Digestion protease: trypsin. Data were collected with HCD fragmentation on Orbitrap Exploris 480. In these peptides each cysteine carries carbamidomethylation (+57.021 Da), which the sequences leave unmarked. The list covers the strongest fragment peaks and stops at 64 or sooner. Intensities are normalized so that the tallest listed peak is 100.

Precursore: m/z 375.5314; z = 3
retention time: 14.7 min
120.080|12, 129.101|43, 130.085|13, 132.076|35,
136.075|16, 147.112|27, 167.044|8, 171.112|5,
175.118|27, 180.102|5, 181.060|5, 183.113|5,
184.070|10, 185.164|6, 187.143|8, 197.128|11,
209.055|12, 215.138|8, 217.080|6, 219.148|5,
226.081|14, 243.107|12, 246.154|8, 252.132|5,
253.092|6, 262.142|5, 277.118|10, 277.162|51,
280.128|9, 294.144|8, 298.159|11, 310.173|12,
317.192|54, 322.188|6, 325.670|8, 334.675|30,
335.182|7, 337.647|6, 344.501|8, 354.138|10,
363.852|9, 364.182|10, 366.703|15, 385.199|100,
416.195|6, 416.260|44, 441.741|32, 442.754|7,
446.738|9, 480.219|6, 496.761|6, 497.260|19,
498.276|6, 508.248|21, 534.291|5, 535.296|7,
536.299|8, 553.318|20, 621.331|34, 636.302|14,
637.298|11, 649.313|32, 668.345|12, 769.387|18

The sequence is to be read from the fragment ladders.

Converting the precursor at m/z 375.5314 (3+) to neutral mass gives 1123.572 Da.

y series from the C-terminal end, starting value H2O + H+ (19.018):
y1 175.118: +156.100 = R
y2 246.154: +71.036 = A
y3 317.192: +71.038 = A
y4 416.260: +99.068 = V
y5 553.318: +137.058 = H
y6 668.345: +115.027 = D
y7 769.387: +101.042 = T
What remains between the final y ion and the whole peptide (MH+)? 355.19 = an open gap

Together the steps give {355.19}TDHVAAR, with each open stretch written as its mass.

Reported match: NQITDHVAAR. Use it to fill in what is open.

355.19 Da is NQI, whose residues add up to 355.186.
Peptide mass: 1123.573 Da (calculated).

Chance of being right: 0.99
Identified fragments: int VA (171.112) | y1 (175.118) | int IT-CO (187.143) | int IT-H2O (197.128) | int IT (215.138) | int TD (217.080) | b2-NH3 (226.081) | b2 (243.107) | y2 (246.154) | int DH (253.092) | y5++ (277.162) | y3 (317.192) | y6-H2O++ (325.670) | y6++ (334.675) | int TDH (354.138) | y7++ (385.199) | y4 (416.260) | y8++ (441.741) | y9-H2O++ (496.761) | y9-NH3++ (497.260) | y5 (553.318) | y6 (668.345) | y7 (769.387)